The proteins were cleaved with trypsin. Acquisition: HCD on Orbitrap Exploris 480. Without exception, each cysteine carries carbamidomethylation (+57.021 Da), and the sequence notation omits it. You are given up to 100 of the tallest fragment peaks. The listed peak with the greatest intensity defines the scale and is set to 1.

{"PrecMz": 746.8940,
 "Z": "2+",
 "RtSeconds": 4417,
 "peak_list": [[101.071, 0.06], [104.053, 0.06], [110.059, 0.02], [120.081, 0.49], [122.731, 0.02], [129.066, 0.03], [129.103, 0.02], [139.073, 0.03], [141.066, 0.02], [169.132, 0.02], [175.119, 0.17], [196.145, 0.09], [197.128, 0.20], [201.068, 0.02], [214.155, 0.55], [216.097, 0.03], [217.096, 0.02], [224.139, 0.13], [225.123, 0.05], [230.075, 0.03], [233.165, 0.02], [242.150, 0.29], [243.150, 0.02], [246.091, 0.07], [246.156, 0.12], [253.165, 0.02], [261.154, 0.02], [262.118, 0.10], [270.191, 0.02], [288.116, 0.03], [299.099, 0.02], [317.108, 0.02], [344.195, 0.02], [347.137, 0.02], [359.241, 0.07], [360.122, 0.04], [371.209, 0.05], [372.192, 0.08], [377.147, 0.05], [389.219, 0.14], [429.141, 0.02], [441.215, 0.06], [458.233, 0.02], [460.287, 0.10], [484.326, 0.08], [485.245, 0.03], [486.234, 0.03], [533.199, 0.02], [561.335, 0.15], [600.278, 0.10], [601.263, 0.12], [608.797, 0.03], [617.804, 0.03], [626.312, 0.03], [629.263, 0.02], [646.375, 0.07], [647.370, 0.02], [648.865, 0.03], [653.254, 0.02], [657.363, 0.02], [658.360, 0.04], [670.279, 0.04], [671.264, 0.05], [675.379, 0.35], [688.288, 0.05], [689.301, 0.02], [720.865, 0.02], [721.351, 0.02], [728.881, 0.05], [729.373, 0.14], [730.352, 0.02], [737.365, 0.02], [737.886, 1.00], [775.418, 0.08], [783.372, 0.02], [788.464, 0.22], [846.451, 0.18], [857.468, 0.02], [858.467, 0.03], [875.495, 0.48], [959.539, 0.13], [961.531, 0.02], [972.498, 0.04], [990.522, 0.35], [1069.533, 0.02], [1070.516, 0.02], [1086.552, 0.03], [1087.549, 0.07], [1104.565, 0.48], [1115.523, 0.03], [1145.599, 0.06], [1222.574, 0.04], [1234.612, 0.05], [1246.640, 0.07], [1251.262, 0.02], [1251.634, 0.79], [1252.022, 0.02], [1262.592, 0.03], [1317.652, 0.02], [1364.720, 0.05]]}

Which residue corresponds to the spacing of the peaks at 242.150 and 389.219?
Measured gap 147.069 versus residue mass 147.068: a match to phenylalanine (F).

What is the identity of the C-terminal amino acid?
Arginine, R.

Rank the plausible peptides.
QLFNDSLNTTLAR
Reliability: secure

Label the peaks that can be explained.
{"a1": 101.07, "imm. F": 120.08, "y1": 175.12, "a2": 214.16, "internal NT": 216.10, "b2-H2O": 224.14, "b2-NH3": 225.12, "internal ND": 230.08, "b2": 242.15, "y2": 246.16, "internal FN": 262.12, "internal NDS-H2O": 299.10, "internal NDS": 317.11, "y3": 359.24, "b3-H2O": 371.21, "b3-NH3": 372.19, "internal FND": 377.15, "b3": 389.22, "y4": 460.29, "b4-NH3": 486.23, "y5": 561.34, "b5-H2O": 600.28, "b5-NH3": 601.26, "y11-NH3 2+": 617.80, "y6-H2O": 657.36, "y6": 675.38, "b6-NH3": 688.29, "precursor-H2O 2+": 737.89, "y7": 788.46, "y8-NH3": 858.47, "y8": 875.50, "y9": 990.52, "y10-H2O": 1086.55, "y10": 1104.57, "y11-NH3": 1234.61, "y11": 1251.63, "y12": 1364.72}
Likely also present: MNTGEIAEGAMVLR [z=2] - b2 246.09, b3 347.14, b5 533.20, y6 646.38, y7 775.42, y8 846.45, y9 959.54, y11 1145.60, y12 1246.64